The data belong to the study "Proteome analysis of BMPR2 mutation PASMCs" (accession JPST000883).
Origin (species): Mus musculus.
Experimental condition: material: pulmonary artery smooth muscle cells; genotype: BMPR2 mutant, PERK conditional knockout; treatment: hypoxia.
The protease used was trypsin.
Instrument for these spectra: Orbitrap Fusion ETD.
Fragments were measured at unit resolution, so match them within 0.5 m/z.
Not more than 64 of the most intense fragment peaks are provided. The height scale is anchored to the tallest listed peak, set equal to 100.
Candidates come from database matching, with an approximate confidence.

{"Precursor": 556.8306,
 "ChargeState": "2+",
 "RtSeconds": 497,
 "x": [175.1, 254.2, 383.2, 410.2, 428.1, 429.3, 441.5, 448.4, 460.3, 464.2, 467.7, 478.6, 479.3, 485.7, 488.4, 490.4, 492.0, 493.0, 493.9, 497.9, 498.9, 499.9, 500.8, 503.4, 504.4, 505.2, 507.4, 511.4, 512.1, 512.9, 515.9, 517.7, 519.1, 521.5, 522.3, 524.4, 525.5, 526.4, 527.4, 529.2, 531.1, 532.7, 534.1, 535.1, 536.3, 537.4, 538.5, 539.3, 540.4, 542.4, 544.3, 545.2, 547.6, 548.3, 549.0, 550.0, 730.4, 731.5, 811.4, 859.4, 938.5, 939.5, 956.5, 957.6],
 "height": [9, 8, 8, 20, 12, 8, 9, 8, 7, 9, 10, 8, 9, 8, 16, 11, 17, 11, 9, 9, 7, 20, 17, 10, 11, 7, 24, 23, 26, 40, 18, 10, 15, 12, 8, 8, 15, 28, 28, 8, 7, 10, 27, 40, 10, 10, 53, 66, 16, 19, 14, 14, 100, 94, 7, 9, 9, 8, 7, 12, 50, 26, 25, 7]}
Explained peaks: 175.1: y1 +R | 730.4: y7 | 859.4: y8 +E | 956.5: y9 +P | 254.2: b2 +RP | 383.2: b3 +E | 938.5: b9 | 547.6: parent-H2O++ | 939.5: b9 13C | 957.6: y9 13C
What it could be: {"RPETAAALKR": "low"}
Observed mass: 1111.647 Da